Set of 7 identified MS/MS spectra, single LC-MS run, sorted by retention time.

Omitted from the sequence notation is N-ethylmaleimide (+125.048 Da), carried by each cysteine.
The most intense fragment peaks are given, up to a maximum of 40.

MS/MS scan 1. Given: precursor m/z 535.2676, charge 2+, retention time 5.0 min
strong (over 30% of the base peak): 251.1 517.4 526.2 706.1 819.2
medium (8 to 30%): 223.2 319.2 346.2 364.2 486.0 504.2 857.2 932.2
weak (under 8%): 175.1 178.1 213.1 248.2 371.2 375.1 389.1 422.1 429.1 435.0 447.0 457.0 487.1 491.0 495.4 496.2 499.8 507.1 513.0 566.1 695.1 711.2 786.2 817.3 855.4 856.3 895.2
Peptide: HLISDEAER
Estimated probability: 0.99
Calculated monoisotopic mass: 1068.5200 Da | Matched intensity: 66% | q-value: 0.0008 | Precursor neutral mass: 1068.521 Da
What each peak is: 175.1 y1; 223.2 a2; 251.1 b2; 346.2 b3-H2O; 364.2 b3; 375.1 y3; 486.0 y4-H2O; 504.2 y4; 526.2 p-H2O++; 566.1 b5; 695.1 b6; 706.1 y6; 819.2 y7; 895.2 b8; 932.2 y8

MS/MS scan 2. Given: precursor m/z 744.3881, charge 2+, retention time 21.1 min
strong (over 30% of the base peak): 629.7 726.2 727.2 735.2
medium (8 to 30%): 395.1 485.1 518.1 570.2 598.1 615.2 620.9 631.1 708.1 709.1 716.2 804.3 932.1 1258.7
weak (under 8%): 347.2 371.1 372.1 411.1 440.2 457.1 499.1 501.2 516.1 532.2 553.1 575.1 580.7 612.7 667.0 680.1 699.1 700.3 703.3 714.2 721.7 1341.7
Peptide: QTPTQQTQDLSIK
Estimated probability: 0.99
Calculated monoisotopic mass: 1486.7627 Da | Matched intensity: 39% | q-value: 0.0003 | Precursor neutral mass: 1486.762 Da
What each peak is: 347.2 y3; 411.1 b4-NH3; 575.1 y5; 620.9 y11-H2O++; 629.7 y11++; 667.0 b6-NH3; 703.3 y6; 735.2 p-H2O++; 804.3 y7; 932.1 y8; 1258.7 y11

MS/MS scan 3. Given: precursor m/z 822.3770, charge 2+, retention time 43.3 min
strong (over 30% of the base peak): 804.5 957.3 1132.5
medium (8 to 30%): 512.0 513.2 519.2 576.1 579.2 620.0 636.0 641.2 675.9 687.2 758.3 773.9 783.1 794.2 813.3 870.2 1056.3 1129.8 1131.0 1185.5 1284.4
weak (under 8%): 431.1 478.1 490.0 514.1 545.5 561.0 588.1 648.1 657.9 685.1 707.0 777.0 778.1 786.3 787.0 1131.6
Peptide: MEVVEVSSYTENEK
Estimated probability: 0.99
Calculated monoisotopic mass: 1642.7396 Da | Matched intensity: 35% | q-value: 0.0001 | Precursor neutral mass: 1642.739 Da
What each peak is: 431.1 a4; 519.2 y4; 588.1 b5; 620.0 y5; 687.2 b6; 773.9 b7; 783.1 y6; 813.3 p-H2O++; 870.2 y7; 957.3 y8; 1056.3 y9; 1185.5 y10; 1284.4 y11

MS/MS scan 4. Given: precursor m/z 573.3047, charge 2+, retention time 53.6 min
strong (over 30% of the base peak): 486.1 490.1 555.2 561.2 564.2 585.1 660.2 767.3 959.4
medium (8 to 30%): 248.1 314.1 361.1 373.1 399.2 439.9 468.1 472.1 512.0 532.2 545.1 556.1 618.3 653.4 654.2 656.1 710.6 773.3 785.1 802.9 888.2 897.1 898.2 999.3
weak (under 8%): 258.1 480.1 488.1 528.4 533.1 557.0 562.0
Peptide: ADADLVAEITK
Estimated probability: 0.99
Calculated monoisotopic mass: 1144.5976 Da | Matched intensity: 76% | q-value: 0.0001 | Precursor neutral mass: 1144.595 Da
What each peak is: 248.1 y2; 258.1 b3; 361.1 y3; 373.1 b4; 468.1 b5-H2O; 472.1 y4-H2O; 480.1 y9++; 486.1 b5; 490.1 y4; 561.2 y5; 562.0 y5 isotope; 564.2 p-H2O++; 585.1 b6; 656.1 b7; 660.2 y6; 767.3 b8-H2O; 773.3 y7; 785.1 b8; 888.2 y8; 898.2 b9; 959.4 y9; 999.3 b10

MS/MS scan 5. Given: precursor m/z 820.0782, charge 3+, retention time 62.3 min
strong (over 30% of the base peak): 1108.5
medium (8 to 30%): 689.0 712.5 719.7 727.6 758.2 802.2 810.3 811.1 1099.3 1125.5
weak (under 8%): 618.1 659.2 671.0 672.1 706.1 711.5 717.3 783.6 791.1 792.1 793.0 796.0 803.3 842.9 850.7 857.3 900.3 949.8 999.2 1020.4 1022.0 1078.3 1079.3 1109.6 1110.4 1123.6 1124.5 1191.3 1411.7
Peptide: NKPEFTPHVDTGDYVVVVNAEK
Estimated probability: 0.90
Calculated monoisotopic mass: 2457.2176 Da | Matched intensity: 49% | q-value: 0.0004 | Precursor neutral mass: 2457.213 Da
What each peak is: 659.2 y6; 717.3 b6; 719.7 b13++; 758.2 y7; 850.7 b15++; 857.3 y8; 900.3 b16++; 949.8 b17++; 1020.4 y9; 1099.3 y20-H2O++; 1108.5 y20++

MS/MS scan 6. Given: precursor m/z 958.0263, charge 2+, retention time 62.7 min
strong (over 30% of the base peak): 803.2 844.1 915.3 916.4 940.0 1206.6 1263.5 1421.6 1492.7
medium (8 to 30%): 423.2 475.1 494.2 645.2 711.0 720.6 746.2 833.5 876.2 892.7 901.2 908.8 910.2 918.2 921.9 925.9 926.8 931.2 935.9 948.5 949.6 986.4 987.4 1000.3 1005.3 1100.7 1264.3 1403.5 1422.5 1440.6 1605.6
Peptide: IPVIAGTGSNSTATAVQLSK
Estimated probability: 0.99
Calculated monoisotopic mass: 1914.0422 Da | Matched intensity: 53% | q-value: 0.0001 | Precursor neutral mass: 1914.038 Da
What each peak is: 423.2 b4; 475.1 y4; 494.2 b5; 645.2 y6; 746.2 y7; 803.2 y17++; 901.2 y19++ or y9-NH3; 910.2 b10; 918.2 y9; 1005.3 y10; 1206.6 y12; 1263.5 y13; 1403.5 y15-H2O; 1421.6 y15; 1422.5 y15 isotope; 1440.6 b16; 1492.7 y16; 1605.6 y17

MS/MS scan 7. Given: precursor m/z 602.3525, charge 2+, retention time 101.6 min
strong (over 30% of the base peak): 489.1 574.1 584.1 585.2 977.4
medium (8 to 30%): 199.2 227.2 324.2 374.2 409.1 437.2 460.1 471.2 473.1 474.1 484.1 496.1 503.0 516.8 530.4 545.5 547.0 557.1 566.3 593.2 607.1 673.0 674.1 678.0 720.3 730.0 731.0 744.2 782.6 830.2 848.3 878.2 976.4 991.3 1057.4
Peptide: LLEQIFEIAK
Estimated probability: 0.99
Calculated monoisotopic mass: 1202.6911 Da | Matched intensity: 37% | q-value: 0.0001 | Precursor neutral mass: 1202.690 Da
What each peak is: 460.1 y4; 484.1 b4; 489.1 y8++; 593.2 p-H2O++; 607.1 y5; 720.3 y6; 744.2 b6; 848.3 y7; 977.4 y8; 1057.4 b9

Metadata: The proteins underwent trypsin digestion. MS/MS on Orbitrap Fusion Lumos, fragmentation by CID. Fragment m/z values are accurate only to about 0.5.